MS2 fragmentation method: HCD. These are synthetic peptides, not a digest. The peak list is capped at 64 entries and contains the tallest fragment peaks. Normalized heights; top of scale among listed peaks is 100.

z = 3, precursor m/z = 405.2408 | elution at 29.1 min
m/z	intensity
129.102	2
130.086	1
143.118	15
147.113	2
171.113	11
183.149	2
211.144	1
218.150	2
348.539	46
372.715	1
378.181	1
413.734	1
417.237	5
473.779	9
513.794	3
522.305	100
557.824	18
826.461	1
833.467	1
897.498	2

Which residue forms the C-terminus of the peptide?
K = lysine.

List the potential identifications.
VAPLVRSLC[Carbamidomethyl]AK
Confidence in the match: almost certain, 99%

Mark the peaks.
{"147.113": "y1", "218.150": "y2", "378.181": "y3", "833.467": "y7", "417.237": "y7 2+", "473.779": "y8 2+", "522.305": "y9 2+", "348.539": "y9 3+", "557.824": "y10 2+", "171.113": "b2", "129.102": "y1-H2O", "130.086": "y1-NH3", "513.794": "y9-NH3 2+", "143.118": "a2", "183.149": "int PL-CO", "211.144": "int PL"}